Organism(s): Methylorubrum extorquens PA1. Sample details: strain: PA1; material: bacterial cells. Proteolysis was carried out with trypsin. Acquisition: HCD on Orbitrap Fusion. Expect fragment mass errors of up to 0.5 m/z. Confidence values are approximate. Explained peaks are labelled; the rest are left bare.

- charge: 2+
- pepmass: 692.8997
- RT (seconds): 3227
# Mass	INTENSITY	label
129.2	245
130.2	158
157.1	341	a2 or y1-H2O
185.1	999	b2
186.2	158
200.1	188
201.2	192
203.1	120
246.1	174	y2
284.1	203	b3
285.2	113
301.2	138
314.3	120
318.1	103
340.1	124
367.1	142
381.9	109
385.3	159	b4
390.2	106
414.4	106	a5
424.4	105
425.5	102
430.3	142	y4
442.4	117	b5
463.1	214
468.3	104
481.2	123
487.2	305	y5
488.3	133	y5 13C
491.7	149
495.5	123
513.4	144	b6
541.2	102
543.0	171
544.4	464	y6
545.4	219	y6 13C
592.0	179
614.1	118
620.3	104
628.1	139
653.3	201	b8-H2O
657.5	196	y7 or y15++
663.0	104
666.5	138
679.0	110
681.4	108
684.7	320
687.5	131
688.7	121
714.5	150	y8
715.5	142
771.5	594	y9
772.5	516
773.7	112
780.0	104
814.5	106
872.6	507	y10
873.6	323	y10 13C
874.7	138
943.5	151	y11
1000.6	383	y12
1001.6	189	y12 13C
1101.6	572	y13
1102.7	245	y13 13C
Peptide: ALVTGATGGLGGAIAR, probability 99%
Mods: none
Monoisotopic mass: 1383.7834 Da
Precursor mass error: +1.0 ppm
Bond coverage: 11 of 15
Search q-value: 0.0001
Stretches of unproven order: A1-L2, G9-L10, A13-I14, A15-R16